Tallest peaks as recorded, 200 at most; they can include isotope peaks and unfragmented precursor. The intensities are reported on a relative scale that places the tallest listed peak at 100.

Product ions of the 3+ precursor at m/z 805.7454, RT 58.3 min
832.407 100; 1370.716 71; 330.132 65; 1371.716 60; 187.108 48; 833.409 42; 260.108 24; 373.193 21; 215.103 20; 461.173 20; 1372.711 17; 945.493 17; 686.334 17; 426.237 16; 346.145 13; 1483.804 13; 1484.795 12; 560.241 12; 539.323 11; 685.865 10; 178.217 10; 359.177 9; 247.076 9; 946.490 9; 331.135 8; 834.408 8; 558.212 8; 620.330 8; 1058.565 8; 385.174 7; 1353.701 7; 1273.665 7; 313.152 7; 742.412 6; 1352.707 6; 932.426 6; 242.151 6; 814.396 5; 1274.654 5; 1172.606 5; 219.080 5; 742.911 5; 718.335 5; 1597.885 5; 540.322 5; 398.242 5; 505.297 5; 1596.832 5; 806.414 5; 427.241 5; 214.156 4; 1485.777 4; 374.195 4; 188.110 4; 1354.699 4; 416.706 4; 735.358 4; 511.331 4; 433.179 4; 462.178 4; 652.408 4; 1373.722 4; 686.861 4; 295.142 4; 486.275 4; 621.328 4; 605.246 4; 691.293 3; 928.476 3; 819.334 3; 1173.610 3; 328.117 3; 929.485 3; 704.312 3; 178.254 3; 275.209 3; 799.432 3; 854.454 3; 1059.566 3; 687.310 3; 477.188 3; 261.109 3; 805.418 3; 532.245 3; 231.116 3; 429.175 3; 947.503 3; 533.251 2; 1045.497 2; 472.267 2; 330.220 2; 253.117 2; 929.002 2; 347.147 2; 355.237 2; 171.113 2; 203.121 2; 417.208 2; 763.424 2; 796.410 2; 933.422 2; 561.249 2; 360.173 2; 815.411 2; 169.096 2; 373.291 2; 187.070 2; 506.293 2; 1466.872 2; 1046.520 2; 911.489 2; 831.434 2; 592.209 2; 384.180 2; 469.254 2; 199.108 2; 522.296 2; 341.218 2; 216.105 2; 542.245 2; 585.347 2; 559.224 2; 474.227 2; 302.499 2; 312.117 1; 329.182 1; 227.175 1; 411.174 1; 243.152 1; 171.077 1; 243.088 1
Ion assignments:
* 171.113 = internal-PT-CO
* 187.108 = a2
* 188.110 = a2 13C
* 199.108 = internal-PT
* 203.121 = internal-MV-CO
* 214.156 = internal-QI-CO
* 215.103 = b2
* 216.105 = b2 13C
* 219.080 = internal-DM-CO
* 227.175 = internal-IL
* 231.116 = internal-MV
* 242.151 = internal-QI
* 243.152 = internal-QI 13C
* 247.076 = internal-DM
* 260.108 = internal-MQ
* 261.109 = internal-MQ 13C
* 275.209 = y2
* 295.142 = internal-PTN-H2O
* 312.117 = b3-H2O
* 313.152 = internal-PTN
* 328.117 = internal-PDD
* 329.182 = internal-TNL
* 330.132 = b3
* 331.135 = b3 13C
* 341.218 = internal-NLI
* 346.145 = internal-VDM
* 347.147 = internal-VDM 13C
* 355.237 = internal-QIL
* 359.177 = y6-H2O^2
* 373.193 = internal-MQI
* 374.195 = internal-MQI 13C
* 416.706 = y7^2
* 417.208 = y7^2 13C
* 426.237 = internal-LPTN
* 427.241 = internal-LPTN 13C
* 433.179 = a4
* 461.173 = b4
* 462.178 = b4 13C
* 477.188 = internal-DMVM
* 486.275 = internal-MQIL
* 505.297 = y4
* 532.245 = a5
* 539.323 = internal-PTNLI
* 540.322 = internal-PTNLI 13C
* 560.241 = b5
* 561.249 = b5 13C
* 620.330 = y5
* 621.328 = y5 13C
* 685.865 = y12^2
* 691.293 = b6
* 718.335 = y6-NH3
* 735.358 = y6
* 742.412 = y13^2
* 742.911 = y13^2 13C
* 814.396 = y7-H2O
* 819.334 = b7
* 832.407 = y7
* 833.409 = y7 13C
* 834.408 = y7 13C2
* 854.454 = y15-NH3^2
* 928.476 = y8-NH3
* 929.485 = y8-NH3 13C
* 932.426 = b8
* 933.422 = b8 13C
* 945.493 = y8
* 946.490 = y8 13C
* 1045.497 = b9
* 1058.565 = y9
* 1059.566 = y9 13C
* 1172.606 = y10
* 1173.610 = y10 13C
* 1273.665 = y11
* 1352.707 = y12-H2O
* 1353.701 = y12-NH3
* 1354.699 = y12-NH3 13C
* 1370.716 = y12
* 1371.716 = y12 13C
* 1372.711 = y12 13C2
* 1373.722 = y12 13C3
* 1483.804 = y13
* 1484.795 = y13 13C
Sequences that fit:
1. DVDMVMQILPTNLIPDDTEKK (0.99)
Molecular formula: C104H175N25O36S2
Calculated monoisotopic mass: 2414.2073 Da
Precursor error: +2.9 ppm
Share of listed intensity explained: 84%
Backbone bonds with an ion: 17 of 20
Residues the ladder does not order: D1-V2, T18-E19

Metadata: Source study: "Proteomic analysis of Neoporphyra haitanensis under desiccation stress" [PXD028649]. The analysed material came from Pyropia haitanensis. Recorded for this sample: material: thalli; treatment: hydrated (control). enzyme=trypsin. Spectra were acquired by HCD fragmentation; the instrument was Orbitrap Fusion Lumos.